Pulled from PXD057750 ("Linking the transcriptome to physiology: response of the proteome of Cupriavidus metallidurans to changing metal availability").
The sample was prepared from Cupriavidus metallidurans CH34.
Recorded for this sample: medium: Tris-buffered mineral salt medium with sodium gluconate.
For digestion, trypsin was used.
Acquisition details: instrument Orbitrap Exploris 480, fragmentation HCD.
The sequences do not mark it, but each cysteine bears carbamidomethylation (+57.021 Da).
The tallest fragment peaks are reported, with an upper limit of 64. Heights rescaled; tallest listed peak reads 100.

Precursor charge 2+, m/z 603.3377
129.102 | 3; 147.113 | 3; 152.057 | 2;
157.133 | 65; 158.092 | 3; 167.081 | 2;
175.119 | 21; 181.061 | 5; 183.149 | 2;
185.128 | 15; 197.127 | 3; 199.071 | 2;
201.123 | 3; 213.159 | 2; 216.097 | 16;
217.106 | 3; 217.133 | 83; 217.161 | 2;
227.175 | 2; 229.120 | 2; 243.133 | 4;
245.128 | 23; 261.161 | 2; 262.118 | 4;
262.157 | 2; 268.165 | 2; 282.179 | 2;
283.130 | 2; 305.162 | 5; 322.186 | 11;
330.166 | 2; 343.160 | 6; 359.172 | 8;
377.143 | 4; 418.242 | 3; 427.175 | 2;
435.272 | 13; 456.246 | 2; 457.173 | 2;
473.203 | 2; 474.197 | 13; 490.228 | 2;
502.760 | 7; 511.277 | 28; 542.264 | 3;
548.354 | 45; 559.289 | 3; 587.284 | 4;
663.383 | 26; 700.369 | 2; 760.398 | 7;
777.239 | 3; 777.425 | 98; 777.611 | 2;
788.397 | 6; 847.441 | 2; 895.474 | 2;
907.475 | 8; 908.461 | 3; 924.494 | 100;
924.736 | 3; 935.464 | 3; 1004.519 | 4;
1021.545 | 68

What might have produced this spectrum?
{"ALPFNDLLFR": "firm, 99%"}

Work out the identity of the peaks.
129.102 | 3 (?); 147.113 | 3 (?); 152.057 | 2 (?);
157.133 | 65 (a2); 158.092 | 3 (y1-17); 167.081 | 2 (?);
175.119 | 21 (y1); 181.061 | 5 (?); 183.149 | 2 (?);
185.128 | 15 (b2); 197.127 | 3 (?); 199.071 | 2 (?);
201.123 | 3 (DL-28 internal); 213.159 | 2 (?); 216.097 | 16 (?);
217.106 | 3 (?); 217.133 | 83 (PF-28 internal); 217.161 | 2 (?);
227.175 | 2 (LL internal); 229.120 | 2 (DL internal); 243.133 | 4 (?);
245.128 | 23 (PF internal); 261.161 | 2 (LF internal); 262.118 | 4 (FN internal);
262.157 | 2 (?); 268.165 | 2 (?); 282.179 | 2 (b3);
283.130 | 2 (?); 305.162 | 5 (y2-17); 322.186 | 11 (y2);
330.166 | 2 (?); 343.160 | 6 (NDL internal); 359.172 | 8 (PFN internal);
377.143 | 4 (FND internal); 418.242 | 3 (y3-17); 427.175 | 2 (?);
435.272 | 13 (y3); 456.246 | 2 (NDLL internal); 457.173 | 2 (?);
473.203 | 2 (?); 474.197 | 13 (PFND internal); 490.228 | 2 (FNDL internal);
502.760 | 7 (y8-17^2); 511.277 | 28 (y8^2); 542.264 | 3 (?);
548.354 | 45 (y4); 559.289 | 3 (?); 587.284 | 4 (PFNDL internal);
663.383 | 26 (y5); 700.369 | 2 (PFNDLL internal); 760.398 | 7 (y6-17);
777.239 | 3 (?); 777.425 | 98 (y6); 777.611 | 2 (?);
788.397 | 6 (?); 847.441 | 2 (?); 895.474 | 2 (?);
907.475 | 8 (y7-17); 908.461 | 3 (?); 924.494 | 100 (y7);
924.736 | 3 (?); 935.464 | 3 (?); 1004.519 | 4 (y8-17);
1021.545 | 68 (y8)